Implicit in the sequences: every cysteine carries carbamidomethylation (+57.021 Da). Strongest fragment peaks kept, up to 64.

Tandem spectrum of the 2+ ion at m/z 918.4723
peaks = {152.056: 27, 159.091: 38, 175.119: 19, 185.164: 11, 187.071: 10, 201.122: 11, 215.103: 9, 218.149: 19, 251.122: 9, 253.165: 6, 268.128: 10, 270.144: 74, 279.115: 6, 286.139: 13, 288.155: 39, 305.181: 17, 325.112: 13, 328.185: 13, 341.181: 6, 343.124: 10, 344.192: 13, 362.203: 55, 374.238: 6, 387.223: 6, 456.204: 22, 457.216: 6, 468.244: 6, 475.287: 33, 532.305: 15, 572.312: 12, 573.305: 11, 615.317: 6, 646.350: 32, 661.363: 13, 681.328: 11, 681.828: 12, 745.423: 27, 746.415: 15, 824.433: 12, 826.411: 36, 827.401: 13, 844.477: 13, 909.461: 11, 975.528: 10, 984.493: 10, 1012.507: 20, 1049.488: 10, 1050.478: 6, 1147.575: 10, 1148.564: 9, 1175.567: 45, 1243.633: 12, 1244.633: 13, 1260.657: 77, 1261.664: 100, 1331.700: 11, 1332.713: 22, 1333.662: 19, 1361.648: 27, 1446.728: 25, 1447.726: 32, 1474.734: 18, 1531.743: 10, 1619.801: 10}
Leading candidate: IRAESGPDSVYWLGSAK (prob. 99%)
Modifications: none; Formula: C82H126N22O26; Precursor error: +4.7 ppm; Intensity explained: 42%; Bonds covered: 8 of 16; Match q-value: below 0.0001; Species: Ruegeria pomeroyi
Peak identities: y2 at 218.149 | y3 at 305.181 | y4 at 362.203 | y5 at 475.287 | y6 at 661.363 | y7 at 824.433 | b8 at 826.411 | b9(2+) at 457.216 | b10 at 1012.507 | b11 at 1175.567 | b12 at 1361.648 | b12(2+) at 681.328 | b13 at 1474.734 | b14 at 1531.743 | y2-17 at 201.122 | y3-17 at 288.155 | y4-18 at 344.192 | b2-17 at 253.165 | a11 at 1147.575 | a13 at 1446.728 | p-18(2+) at 909.461 | immonium W at 159.091 | b12(2+)+i at 681.828 | a13+i at 1447.726

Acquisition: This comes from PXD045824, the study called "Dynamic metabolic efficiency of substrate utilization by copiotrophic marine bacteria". Species in the dataset: Alteromonas macleodii and Ruegeria pomeroyi DSS-3. Experimental condition: strain: DSS-3; material: cells; medium: glucose + acetate. Proteins were cut into peptides with trypsin. Mass spectrometer: Orbitrap Fusion.